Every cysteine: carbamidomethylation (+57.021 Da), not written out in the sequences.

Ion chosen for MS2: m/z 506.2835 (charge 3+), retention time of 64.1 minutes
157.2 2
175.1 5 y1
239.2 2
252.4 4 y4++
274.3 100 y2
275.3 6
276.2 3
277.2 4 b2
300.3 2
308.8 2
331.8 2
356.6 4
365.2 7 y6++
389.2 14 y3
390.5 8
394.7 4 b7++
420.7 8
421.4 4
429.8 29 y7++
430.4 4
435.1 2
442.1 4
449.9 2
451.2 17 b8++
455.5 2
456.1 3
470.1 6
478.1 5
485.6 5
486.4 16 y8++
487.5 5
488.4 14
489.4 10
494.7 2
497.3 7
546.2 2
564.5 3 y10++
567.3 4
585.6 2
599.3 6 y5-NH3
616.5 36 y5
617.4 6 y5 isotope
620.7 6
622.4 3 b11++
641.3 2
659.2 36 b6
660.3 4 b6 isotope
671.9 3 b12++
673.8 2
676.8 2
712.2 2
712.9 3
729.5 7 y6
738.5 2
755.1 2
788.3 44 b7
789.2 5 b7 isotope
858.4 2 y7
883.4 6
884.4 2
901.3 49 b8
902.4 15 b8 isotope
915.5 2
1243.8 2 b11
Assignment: FELVGLELLNDVR (confidence 99%)
Modifications: none
Elemental formula: C69H113N17O21
Calculated monoisotopic mass: 1515.8297 Da
Error: -0.7 ppm
Backbone bonds with an ion: 10 of 12

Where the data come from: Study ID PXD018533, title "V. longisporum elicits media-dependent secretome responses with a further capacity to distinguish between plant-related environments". Material from Verticillium longisporum was analysed. Supernatant proteins precipitated with TCA/acetone, separated by 12% SDS-PAGE, lanes cut into ten slices, in-gel trypsin digestion; C18 PepMap nano-LC with LTQ Velos Pro MS/MS; Proteome Discoverer Sequest/Mascot search, spectral counting. Sample conditions: strain: Vl43; material: culture supernatant (exoproteome); medium: simulated xylem medium; time: 4 days in test medium after 4 days pre-culture. The proteins had been digested by trypsin. Spectra from LTQ Orbitrap Velos, fragmentation method CID. Fragment tolerance: 0.5 m/z.